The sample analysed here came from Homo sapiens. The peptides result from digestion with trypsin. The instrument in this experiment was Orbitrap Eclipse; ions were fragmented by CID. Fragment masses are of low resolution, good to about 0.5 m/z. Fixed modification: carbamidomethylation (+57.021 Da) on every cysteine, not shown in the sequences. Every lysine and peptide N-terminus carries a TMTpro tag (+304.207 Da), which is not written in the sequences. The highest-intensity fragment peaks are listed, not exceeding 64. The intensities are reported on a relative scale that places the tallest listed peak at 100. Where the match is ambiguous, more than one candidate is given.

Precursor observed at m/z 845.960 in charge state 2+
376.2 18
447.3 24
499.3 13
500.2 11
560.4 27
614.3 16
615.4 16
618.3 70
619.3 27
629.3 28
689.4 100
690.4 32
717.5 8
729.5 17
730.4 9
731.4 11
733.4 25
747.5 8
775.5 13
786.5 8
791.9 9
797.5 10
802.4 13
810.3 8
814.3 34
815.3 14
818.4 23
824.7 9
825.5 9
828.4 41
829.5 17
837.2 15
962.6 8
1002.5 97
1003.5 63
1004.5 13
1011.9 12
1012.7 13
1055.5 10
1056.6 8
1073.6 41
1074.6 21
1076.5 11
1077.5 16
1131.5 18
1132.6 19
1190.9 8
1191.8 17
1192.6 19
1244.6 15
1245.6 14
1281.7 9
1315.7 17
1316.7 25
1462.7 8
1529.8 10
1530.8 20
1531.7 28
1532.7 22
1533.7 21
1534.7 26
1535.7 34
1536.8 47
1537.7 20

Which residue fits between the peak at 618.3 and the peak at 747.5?
With a residue mass of 129.0, glutamate (E) matches the gap of 129.2.

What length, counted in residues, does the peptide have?
14 residues long.

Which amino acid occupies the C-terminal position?
Arginine, i.e. R.

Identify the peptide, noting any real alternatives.
#1 AALEPASEPGFAAR, 99%

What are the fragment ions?
y6 = 618.3, y7 = 747.5, y10 = 1002.5, y11 = 1131.5, y12 = 1244.6, y13 = 1315.7, b1 = 376.2, b2 = 447.3, b3 = 560.4, b4 = 689.4, b5 = 786.5, b8 = 1073.6, b8-H2O = 1055.5, precursor-H2O²⁺ = 837.2, y6 M+1 = 619.3, b4 M+1 = 690.4, y10 M+1 = 1003.5, b8 M+1 = 1074.6, y12 M+1 = 1245.6